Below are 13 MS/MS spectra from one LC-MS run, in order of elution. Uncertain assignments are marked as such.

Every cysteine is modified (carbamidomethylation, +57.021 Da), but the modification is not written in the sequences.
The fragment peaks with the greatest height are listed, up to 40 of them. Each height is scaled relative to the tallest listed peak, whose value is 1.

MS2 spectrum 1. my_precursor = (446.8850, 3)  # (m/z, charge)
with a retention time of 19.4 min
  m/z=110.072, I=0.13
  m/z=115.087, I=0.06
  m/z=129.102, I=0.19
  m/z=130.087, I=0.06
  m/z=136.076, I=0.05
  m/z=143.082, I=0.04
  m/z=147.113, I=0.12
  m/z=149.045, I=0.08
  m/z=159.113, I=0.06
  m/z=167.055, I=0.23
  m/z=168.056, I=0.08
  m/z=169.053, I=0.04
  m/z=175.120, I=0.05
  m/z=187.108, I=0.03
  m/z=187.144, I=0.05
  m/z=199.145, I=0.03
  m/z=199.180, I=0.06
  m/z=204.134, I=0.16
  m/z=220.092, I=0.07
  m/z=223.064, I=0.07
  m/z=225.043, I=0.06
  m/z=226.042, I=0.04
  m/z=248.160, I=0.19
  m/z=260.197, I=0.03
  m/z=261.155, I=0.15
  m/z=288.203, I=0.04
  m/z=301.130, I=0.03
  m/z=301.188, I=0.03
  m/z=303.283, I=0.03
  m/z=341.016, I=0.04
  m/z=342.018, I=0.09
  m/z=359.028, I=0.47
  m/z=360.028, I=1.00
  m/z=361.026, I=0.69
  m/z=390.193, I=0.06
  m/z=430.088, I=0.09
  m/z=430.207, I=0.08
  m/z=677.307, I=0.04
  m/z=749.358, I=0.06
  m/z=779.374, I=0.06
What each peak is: {"y1 +R": 175.120, "y7": 779.374, "y7(2+)": 390.193, "immonium H": 110.072}
Likeliest peptide: QASATTPGHESPR, probability 0.55 or TDEGLGFNIMGGK, probability 0.15
Different peptides fit this precursor.
Measured neutral mass: 1337.633 Da

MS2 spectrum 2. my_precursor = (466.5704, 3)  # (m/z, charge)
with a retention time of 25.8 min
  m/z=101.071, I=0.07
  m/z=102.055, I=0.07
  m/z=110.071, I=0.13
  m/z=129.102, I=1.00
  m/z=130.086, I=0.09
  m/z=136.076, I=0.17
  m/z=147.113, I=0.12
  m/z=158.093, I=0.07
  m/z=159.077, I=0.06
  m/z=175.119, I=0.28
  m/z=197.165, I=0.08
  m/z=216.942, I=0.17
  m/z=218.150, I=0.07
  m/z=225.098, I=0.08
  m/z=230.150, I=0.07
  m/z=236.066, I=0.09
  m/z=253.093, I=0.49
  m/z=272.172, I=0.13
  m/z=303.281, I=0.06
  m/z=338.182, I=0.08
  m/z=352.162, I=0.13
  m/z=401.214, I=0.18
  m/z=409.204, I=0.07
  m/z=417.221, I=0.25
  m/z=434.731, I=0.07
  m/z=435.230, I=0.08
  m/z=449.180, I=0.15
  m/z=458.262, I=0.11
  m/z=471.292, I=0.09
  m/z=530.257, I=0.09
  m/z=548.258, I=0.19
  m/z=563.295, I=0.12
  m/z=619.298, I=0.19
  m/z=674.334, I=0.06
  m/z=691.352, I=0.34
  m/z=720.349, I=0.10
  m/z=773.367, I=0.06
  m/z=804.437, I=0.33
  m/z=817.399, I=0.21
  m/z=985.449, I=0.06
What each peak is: {"y1 +R": 175.119, "y4 +GQG": 417.221, "y5 +M": 548.258, "y6 +A": 619.298, "y7 +T": 720.349, "y8 +P": 817.399, "y8(2+)": 409.204, "b2 +DH": 253.093, "b3 +V": 352.162, "y1-NH3": 158.093, "b5-H2O": 563.295, "a2": 225.098, "internal HVT": 338.182, "immonium Q": 101.071, "immonium H": 110.071}
Likeliest peptide: DHVTKPTAMGQGR, probability 0.99
Precursor error: +0.9 ppm; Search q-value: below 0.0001; Protein's organism: Homo sapiens; Measured neutral mass: 1396.689 Da

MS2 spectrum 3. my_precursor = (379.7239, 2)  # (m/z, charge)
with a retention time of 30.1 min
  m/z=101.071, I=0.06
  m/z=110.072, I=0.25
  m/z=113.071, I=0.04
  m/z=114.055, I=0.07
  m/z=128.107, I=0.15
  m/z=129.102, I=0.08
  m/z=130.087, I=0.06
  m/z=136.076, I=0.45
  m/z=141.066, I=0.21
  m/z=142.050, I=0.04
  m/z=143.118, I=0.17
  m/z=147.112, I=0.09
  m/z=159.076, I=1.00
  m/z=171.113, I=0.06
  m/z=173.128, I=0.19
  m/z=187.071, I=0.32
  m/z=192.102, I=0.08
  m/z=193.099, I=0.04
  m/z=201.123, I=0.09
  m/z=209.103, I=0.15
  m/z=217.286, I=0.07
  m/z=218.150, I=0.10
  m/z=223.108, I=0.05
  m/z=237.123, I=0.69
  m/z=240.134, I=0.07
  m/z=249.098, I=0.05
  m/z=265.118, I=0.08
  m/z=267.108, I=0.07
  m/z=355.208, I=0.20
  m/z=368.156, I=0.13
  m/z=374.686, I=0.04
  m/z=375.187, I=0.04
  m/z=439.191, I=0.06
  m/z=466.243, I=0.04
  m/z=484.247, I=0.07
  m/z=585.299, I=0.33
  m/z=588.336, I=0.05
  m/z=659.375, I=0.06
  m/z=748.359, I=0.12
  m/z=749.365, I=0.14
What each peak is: {"y1 +K": 147.112, "y2 +A": 218.150, "y5 +LQE": 588.336, "y6 +A": 659.375, "b2 +VA": 171.113, "y1-H2O": 129.102, "y1-NH3": 130.087, "y2-NH3": 201.123, "a2": 143.118, "immonium Q": 101.071}
Likeliest peptide: VALQEAK, probability 0.60 or VALQAEK, probability 0.25
Different peptides fit this precursor.
Measured neutral mass: 757.433 Da

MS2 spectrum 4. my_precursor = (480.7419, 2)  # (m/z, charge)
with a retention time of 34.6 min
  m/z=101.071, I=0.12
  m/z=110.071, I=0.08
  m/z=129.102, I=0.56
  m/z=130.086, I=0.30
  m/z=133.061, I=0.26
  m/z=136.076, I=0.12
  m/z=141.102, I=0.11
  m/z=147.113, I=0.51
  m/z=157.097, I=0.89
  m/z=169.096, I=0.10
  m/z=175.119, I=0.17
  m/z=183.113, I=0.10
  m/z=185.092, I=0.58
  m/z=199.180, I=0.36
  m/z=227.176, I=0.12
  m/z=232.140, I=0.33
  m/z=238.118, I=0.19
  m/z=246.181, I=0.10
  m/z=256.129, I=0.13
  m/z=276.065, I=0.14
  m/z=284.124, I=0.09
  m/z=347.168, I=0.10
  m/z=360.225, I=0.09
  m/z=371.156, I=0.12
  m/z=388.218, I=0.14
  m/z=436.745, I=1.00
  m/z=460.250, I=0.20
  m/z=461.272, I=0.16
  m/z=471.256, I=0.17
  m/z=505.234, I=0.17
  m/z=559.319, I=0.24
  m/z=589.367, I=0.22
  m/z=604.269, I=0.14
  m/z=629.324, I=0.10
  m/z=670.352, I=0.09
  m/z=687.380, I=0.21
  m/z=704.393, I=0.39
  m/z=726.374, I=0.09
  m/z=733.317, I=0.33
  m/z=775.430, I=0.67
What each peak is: {"y1 +R": 175.119, "y3 +GD": 347.168, "y5 +SA": 505.234}
Likeliest peptide: LNDISAGDR, probability 0.90
Precursor error: +2.1 ppm; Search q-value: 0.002; Protein's organism: Homo sapiens; Measured neutral mass: 959.469 Da

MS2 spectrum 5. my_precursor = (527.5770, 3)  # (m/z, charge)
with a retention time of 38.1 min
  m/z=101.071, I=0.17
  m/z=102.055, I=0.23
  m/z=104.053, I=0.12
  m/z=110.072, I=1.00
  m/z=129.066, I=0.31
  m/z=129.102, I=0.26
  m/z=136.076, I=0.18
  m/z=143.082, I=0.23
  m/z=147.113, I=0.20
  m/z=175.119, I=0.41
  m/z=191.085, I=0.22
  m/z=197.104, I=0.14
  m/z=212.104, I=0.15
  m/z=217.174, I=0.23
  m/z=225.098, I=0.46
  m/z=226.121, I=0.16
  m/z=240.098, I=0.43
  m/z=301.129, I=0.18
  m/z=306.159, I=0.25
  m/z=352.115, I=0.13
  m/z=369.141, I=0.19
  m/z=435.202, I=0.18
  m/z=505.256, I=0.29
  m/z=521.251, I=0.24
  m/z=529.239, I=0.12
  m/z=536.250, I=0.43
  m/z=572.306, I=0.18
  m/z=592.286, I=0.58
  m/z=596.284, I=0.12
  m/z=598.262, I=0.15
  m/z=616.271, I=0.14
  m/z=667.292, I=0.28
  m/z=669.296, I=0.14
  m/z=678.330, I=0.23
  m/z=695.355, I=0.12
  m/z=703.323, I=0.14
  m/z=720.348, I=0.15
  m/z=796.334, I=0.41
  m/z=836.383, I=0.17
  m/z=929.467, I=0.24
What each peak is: {"y1 +R": 175.119, "y4 +GCL": 505.256, "y5 +S": 592.286, "y6 +Q": 720.348, "b2 +HY": 301.129, "b4 +VE": 529.239, "b5 +S": 616.271, "y6-NH3": 703.323, "b5-H2O": 598.262, "b6-H2O": 669.296, "immonium Q": 101.071, "immonium E": 102.055, "immonium H": 110.072, "immonium Y": 136.076}
Likeliest peptide: HYVESASSQSGCLR, probability 0.99
Precursor error: +2.7 ppm; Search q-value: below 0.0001; Protein's organism: Homo sapiens; Measured neutral mass: 1579.709 Da

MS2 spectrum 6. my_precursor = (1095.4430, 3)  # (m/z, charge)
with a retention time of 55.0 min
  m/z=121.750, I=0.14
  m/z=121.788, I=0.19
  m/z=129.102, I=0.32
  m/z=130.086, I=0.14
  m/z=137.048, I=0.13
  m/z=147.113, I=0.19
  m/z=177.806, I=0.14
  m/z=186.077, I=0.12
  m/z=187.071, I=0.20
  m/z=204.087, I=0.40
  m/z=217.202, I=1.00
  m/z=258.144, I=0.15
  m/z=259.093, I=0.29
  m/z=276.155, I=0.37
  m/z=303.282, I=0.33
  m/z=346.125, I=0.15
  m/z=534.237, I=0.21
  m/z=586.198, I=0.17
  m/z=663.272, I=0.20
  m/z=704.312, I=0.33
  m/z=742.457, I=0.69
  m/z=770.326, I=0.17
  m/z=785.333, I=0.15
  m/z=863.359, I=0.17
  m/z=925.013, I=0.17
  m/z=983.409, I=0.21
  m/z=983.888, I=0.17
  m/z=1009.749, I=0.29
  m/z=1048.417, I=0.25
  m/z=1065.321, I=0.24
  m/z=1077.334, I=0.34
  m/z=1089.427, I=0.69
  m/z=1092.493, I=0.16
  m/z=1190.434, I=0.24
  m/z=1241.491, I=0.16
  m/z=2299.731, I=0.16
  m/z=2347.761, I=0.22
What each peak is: {"y1 +K": 147.113, "y2 +E": 276.155, "y4 +EE": 534.237, "y5 +E": 663.272, "y7 +EA": 863.359, "y9 +TK": 1092.493, "y12(2+) +GEE": 704.312, "y18(2+)": 983.409, "y22(2+)": 1241.491, "b2 +EE": 259.093, "b3 +S": 346.125, "y1-H2O": 129.102, "y1-NH3": 130.086, "y2-H2O": 258.144, "b5-H2O": 586.198, "b7-H2O": 785.333, "precursor-H2O(3+)": 1089.427}
Likeliest peptide: EESEEAKEEEEGGEGEEGEETKEAEEEEK, probability 0.90
Precursor error: +1.6 ppm; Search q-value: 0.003; Protein's organism: Homo sapiens; Measured neutral mass: 3283.307 Da

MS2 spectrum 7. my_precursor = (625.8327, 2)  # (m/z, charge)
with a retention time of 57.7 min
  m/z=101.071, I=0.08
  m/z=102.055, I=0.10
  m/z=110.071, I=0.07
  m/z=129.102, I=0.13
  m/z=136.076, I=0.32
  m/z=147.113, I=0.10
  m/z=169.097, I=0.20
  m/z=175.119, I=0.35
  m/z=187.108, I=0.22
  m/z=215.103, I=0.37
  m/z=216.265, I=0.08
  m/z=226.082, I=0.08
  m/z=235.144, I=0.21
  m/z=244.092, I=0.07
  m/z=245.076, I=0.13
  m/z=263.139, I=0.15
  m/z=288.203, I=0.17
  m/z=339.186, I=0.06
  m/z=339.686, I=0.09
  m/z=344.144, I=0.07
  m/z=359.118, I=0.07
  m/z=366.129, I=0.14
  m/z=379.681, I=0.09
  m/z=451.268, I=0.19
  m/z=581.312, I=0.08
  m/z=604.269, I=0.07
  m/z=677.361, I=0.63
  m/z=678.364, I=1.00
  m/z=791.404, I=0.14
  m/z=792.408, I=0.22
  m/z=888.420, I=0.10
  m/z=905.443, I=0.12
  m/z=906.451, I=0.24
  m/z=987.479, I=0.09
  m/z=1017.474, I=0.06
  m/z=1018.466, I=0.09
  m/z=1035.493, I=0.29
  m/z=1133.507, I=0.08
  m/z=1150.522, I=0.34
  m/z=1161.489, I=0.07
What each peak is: {"y1 +K": 147.113, "y1-H2O": 129.102, "immonium Q": 101.071}
Likeliest peptide: TSQTSLTASINK, probability 0.60
Measured neutral mass: 1249.651 Da
Probable second peptide in the scan: VDENNPEYLR (2+), giving y1 175.119, b2 215.103, y2 288.203, b3 344.144, y3 451.268, y5 677.361, y6 791.404, y7 905.443

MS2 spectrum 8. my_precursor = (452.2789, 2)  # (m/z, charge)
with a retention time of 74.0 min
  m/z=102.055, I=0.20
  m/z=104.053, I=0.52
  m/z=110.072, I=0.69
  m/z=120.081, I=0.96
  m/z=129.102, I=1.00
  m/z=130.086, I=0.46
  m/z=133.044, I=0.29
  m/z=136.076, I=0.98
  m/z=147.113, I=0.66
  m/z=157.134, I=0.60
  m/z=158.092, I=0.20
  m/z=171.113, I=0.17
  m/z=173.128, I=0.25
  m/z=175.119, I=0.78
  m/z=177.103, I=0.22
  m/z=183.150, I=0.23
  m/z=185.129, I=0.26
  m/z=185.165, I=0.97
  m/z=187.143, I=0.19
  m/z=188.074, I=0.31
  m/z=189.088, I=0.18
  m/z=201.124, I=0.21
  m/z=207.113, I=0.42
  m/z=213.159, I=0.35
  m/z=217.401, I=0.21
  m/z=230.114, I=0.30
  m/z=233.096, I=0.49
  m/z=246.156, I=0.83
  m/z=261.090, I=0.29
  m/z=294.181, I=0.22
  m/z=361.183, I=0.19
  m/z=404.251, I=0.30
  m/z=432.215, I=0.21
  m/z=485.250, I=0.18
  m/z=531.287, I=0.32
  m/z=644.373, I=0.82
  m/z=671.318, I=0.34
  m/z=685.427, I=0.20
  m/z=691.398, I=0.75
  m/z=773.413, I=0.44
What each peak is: {"y1 +K": 147.113, "y4 +SLG": 404.251, "y7 +TSV": 691.398, "b2 +VL": 213.159, "y1-H2O": 129.102, "y1-NH3": 130.086, "a2": 185.165}
Likeliest peptide: VLTSVSLGK, probability 0.90
Precursor error: -0.5 ppm; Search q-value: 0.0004; Protein's organism: Homo sapiens; Measured neutral mass: 902.543 Da

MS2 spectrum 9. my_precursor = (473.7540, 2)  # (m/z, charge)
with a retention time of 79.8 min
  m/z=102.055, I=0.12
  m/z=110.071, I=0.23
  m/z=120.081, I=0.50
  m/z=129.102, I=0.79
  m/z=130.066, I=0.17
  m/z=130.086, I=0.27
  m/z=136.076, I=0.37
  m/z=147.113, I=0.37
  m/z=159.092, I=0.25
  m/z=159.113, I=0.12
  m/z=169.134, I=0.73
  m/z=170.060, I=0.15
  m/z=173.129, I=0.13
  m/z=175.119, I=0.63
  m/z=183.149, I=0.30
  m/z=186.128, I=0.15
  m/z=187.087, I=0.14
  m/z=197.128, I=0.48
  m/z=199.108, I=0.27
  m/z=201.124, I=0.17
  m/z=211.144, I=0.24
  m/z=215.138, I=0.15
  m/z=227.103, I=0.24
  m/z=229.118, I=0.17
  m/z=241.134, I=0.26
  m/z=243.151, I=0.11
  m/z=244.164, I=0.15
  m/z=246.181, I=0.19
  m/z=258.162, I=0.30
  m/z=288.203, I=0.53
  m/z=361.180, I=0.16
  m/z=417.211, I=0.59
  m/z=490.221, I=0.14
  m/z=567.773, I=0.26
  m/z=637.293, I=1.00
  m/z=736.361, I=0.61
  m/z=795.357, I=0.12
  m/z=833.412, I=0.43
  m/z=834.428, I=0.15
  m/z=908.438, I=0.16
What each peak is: {"y1 +R": 175.119, "y3 +GE": 361.180, "y4 +E": 490.221, "y5 +F": 637.293, "y6 +V": 736.361, "y7 +P": 833.412, "y7(2+)": 417.211, "b2 +IP": 211.144, "a2": 183.149, "immonium E": 102.055, "immonium F": 120.081}
Likeliest peptide: IPVFEGER, probability 0.99
Precursor error: +1.5 ppm; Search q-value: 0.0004; Protein's organism: Homo sapiens; Measured neutral mass: 945.493 Da

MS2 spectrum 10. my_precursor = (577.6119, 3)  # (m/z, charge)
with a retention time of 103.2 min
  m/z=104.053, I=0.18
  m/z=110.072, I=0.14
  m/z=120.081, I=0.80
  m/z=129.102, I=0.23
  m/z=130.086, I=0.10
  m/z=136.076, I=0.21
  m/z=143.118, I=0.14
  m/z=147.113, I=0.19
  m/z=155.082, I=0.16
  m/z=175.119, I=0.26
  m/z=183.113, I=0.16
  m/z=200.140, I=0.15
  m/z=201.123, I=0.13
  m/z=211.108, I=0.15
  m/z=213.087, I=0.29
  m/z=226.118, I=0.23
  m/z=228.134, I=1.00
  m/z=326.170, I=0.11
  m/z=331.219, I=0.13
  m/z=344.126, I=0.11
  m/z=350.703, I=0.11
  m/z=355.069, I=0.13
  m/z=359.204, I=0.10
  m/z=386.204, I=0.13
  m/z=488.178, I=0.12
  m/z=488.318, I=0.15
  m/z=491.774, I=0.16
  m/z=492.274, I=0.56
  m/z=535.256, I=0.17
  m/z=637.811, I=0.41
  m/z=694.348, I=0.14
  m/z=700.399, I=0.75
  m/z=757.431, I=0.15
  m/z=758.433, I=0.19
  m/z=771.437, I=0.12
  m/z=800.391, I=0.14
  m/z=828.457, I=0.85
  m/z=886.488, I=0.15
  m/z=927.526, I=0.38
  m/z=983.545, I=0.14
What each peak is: {"y1 +R": 175.119, "y2 +R": 331.219, "y11(2+)": 637.811, "y12(2+) +L": 694.348, "y14(2+) +PD": 800.391, "b3 +MPD": 344.126, "immonium M": 104.053, "immonium Y": 136.076}
Likeliest peptide: MPDLPGAVDEPYDRR, probability 0.90
Precursor error: +2.6 ppm; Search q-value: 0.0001; Protein's organism: Homo sapiens; Measured neutral mass: 1729.814 Da
Probable second peptide in the scan: LNVGAPDVTLR (2+), giving b2 228.134, y4 488.318, y6 700.399, y7 771.437, y8 828.457, y9 927.526

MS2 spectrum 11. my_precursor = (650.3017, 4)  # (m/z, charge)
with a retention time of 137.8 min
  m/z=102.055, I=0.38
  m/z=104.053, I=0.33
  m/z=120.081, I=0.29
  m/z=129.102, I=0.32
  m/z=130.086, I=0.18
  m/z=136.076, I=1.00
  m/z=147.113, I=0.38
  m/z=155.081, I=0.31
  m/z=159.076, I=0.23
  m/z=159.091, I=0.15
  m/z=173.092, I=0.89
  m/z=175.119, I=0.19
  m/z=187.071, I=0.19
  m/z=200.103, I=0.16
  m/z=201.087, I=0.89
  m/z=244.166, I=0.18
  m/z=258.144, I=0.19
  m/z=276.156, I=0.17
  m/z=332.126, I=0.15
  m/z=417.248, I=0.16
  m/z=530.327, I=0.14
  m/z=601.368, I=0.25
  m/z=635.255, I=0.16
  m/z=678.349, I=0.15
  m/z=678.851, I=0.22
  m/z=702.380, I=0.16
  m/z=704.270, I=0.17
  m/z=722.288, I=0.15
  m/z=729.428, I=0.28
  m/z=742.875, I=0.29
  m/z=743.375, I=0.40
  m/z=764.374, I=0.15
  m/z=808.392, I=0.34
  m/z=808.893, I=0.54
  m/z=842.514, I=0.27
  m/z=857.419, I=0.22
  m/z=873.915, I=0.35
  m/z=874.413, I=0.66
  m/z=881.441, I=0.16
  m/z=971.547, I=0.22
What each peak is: {"y1 +K": 147.113, "y13(2+)": 764.374, "y15(2+) +SV": 857.419, "b5": 635.255, "b6 +S": 722.288, "y1-H2O": 129.102, "y1-NH3": 130.086, "b6-H2O": 704.270, "internal MAE": 332.126, "immonium E": 102.055, "immonium M": 104.053, "immonium Y": 136.076}
Likeliest peptide: HYGYNSYSVSNSEKDIMAEIYK, probability 0.60
Measured neutral mass: 2597.178 Da

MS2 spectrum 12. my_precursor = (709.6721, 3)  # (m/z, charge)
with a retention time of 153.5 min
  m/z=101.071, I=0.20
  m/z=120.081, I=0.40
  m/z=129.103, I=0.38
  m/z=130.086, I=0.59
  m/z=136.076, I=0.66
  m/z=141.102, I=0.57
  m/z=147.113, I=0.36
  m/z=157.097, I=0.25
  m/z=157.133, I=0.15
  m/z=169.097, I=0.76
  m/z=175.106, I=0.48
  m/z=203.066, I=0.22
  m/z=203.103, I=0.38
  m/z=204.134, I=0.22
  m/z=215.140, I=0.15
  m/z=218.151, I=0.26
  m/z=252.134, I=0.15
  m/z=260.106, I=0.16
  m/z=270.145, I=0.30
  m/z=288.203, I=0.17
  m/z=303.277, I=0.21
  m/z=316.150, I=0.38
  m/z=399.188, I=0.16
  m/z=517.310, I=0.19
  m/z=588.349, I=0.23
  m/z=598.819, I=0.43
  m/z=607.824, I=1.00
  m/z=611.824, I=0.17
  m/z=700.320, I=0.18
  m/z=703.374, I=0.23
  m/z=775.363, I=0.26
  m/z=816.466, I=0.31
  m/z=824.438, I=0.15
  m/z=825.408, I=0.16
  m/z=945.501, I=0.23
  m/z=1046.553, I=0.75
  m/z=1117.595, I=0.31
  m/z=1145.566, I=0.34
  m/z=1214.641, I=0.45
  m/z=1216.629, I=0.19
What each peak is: {"y1 +K": 147.113, "y2 +G": 204.134, "y8": 824.438, "y11 +SYA": 1145.566, "y14(2+) +CMI": 775.363, "b2 +SD": 203.066, "b3 +I": 316.150, "y1-H2O": 129.103, "y1-NH3": 130.086, "immonium Q": 101.071, "immonium Y": 136.076}
Likeliest peptide: SDIYVCMISYAHNVAAQGK, probability 0.90
Precursor error: +0.9 ppm; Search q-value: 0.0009; Protein's organism: Homo sapiens; Measured neutral mass: 2125.994 Da
Probable second peptide in the scan: TTPATELDAWLAK (2+), giving b2 203.103, y2 218.151, y4 517.310, y5 588.349, y6 703.374, y7 816.466, y8 945.501, y9 1046.553, y11 1214.641

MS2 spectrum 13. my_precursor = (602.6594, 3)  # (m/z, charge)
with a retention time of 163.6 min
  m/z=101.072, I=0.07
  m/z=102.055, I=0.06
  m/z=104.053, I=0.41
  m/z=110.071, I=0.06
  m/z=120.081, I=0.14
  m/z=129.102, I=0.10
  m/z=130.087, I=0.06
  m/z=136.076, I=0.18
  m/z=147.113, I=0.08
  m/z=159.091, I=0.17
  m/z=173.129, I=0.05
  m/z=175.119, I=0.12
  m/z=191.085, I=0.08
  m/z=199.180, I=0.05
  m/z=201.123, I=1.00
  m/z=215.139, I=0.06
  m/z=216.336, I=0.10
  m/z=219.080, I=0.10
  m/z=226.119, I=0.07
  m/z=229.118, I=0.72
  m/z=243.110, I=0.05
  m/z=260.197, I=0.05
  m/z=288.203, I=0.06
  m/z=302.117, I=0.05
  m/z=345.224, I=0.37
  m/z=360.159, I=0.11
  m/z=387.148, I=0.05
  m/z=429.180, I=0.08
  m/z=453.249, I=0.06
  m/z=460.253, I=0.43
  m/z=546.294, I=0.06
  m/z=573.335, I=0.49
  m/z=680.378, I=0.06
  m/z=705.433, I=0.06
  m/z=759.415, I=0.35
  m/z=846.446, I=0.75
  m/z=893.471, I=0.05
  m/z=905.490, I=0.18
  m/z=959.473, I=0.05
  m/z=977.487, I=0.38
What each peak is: {"y1 +K": 147.113, "y2 +L": 260.197, "y5 +YAW": 680.378, "y7 +PQ": 905.490, "y7(2+)": 453.249, "b2 +MS": 219.080, "b5 +TLL": 546.294, "y1-H2O": 129.102, "y1-NH3": 130.087, "b3-H2O": 302.117, "a2": 191.085, "immonium Q": 101.072, "immonium M": 104.053, "immonium Y": 136.076, "immonium W": 159.091}
Likeliest peptide: MSTLLINQPQYAWLK, probability 0.90
Precursor error: +1.0 ppm; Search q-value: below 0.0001; Protein's organism: Homo sapiens; Measured neutral mass: 1804.956 Da

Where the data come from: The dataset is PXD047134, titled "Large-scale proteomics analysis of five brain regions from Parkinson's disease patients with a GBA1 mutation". The sample derives from Homo sapiens. Sample conditions: material: brain tissue; clinical group: control. Digestion enzyme: trypsin. Fragmentation by HCD; spectra measured on Q Exactive HF.